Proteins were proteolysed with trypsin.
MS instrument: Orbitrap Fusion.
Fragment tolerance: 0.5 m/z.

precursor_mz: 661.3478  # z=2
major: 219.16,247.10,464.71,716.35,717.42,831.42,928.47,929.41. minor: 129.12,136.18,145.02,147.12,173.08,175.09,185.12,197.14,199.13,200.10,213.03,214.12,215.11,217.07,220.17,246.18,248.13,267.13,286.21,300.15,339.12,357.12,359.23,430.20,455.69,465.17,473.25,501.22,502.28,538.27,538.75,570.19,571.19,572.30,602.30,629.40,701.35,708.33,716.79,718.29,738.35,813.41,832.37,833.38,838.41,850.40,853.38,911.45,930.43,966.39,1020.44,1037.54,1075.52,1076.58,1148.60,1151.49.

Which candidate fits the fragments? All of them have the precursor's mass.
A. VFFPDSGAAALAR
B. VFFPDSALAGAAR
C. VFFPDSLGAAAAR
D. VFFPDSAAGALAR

Option A, VFFPDSGAAALAR. How many b and y ions match? 15 for A, 11 for B, 11 for C and 13 for D.

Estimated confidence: 0.99
Annotation: y1 175.09, y2 246.18, y3 359.23, y4 430.20, y5 501.22, y6 572.30, y7 629.40, y8 716.35, y9 831.42, y10 928.47, y10++ 464.71, y11 1075.52, y11++ 538.27, b2 247.10, y9-H2O 813.41, y10-NH3 911.45, y10-H2O++ 455.69, b4-H2O 473.25, a2 219.16, y5 isotope 502.28, y9 isotope 832.37, y10 isotope 929.41